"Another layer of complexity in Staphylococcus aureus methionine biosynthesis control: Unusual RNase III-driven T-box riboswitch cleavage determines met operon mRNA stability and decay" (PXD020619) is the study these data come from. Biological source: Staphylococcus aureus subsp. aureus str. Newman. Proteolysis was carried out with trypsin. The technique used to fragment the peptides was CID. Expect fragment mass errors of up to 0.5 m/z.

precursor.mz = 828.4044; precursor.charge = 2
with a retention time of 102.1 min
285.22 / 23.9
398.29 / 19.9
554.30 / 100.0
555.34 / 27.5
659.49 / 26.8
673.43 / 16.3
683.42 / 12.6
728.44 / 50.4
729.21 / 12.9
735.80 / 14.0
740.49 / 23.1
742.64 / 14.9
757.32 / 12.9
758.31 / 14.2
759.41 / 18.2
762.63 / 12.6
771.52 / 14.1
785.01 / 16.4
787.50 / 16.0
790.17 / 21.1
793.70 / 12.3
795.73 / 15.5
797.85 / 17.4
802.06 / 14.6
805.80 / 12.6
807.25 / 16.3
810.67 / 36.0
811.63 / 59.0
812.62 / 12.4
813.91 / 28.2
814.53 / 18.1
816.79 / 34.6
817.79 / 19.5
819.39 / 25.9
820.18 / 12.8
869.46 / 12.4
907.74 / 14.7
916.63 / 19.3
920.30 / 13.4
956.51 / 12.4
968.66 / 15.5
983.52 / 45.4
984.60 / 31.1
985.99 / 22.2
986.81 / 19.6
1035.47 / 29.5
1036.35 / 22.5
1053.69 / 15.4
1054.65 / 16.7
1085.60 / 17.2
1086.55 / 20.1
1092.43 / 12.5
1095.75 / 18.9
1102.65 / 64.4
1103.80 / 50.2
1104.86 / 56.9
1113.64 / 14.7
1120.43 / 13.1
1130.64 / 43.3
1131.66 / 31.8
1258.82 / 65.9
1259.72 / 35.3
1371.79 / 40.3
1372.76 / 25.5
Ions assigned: 554.30 y4+, 683.42 y5+, 740.49 y6+, 869.46 y7+, 983.52 y8+, 1130.64 y9+, 1258.82 y10+, 1371.79 y11+, 285.22 b2+, 398.29 b3+, 673.43 b5+, 787.50 b6+, 916.63 b7+, 1102.65 b9+, 1113.64 y9-NH3+, 956.51 b8-NH3+, 1085.60 b9-NH3+, 819.39 prec-H2O++, 555.34 y4+ 13C, 984.60 y8+ 13C, 1103.80 b9+ 13C, 1131.66 y9+ 13C, 1259.72 y10+ 13C, 1372.76 y11+ 13C
Peptide matches: {"(cam)-LNIQFNEGEPYFK": "possible, 55%"}